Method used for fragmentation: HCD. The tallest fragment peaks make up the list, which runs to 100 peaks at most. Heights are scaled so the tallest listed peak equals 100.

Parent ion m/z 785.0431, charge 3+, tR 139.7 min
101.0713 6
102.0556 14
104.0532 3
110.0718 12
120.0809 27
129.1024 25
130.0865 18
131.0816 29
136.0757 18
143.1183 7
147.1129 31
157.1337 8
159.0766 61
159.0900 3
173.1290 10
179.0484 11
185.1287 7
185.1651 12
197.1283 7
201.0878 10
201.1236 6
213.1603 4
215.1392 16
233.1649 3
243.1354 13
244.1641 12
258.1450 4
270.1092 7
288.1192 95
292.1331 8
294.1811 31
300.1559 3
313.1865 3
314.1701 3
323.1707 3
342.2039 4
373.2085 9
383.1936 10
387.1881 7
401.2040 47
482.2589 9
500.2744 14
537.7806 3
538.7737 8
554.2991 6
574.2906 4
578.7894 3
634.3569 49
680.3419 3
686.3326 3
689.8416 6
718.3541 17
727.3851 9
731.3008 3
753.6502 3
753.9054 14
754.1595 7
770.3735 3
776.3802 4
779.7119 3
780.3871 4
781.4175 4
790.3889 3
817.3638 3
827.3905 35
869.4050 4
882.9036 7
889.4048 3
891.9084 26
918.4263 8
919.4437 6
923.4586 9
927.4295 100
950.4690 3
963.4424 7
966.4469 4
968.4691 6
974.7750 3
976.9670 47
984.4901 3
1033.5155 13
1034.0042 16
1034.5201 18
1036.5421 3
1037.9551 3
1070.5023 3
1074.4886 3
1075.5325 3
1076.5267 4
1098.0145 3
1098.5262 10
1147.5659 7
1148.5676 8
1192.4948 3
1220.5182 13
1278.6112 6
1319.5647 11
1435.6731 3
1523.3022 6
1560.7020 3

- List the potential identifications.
  1) SAELVAESMGEEC(+57.02)RGIPGSVFK, almost certain

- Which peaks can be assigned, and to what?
  927.4295 = y(17)(2+); 288.1192 = b(3); 159.0766 = b(2); 634.3569 = y(6); 976.9670 = y(18)(2+); 401.2040 = b(4); 827.3905 = y(15)(2+); 147.1129 = y(1); 294.1811 = y(2); 131.0816 = a(2); 120.0809 = immonium F; 891.9084 = y(16)(2+); 129.1024 = y(1)-H2O; 130.0865 = y(1)-NH3; 718.3541 = y(13)(2+); 215.1392 = int(EL-CO); 102.0556 = immonium E; 500.2744 = b(5); 243.1354 = int(EL); 1033.5155 = y(19)(2+); 185.1651 = int(LV-CO); 383.1936 = b(4)-H2O; 201.0878 = int(AE); 373.2085 = a(4); 482.2589 = b(5)-H2O; 918.4263 = b(9); 882.9036 = y(16)-H2O(2+); 197.1283 = y(3)(2+); 270.1092 = b(3)-H2O; 387.1881 = int(VAES); 689.8416 = y(12)(2+); 213.1603 = int(LV); 342.2039 = int(ELV); 300.1559 = int(VAE); 104.0532 = immonium M; 314.1701 = int(AEL)

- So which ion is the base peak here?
  The peak at m/z 927.4295 belongs to y(17)(2+), i.e. the last 17 residues (AESMGEECRGIPGSVFK), charge 2+.

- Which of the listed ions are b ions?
  b2, b3, b4, b5 and b9.

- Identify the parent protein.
  Glycine dehydrogenase (decarboxylating), mitochondrial (GLDC, P23378), residues 493 to 514.

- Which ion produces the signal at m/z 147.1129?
  It is y(1) at m/z 147.1129: the last residue (K), charge 1+.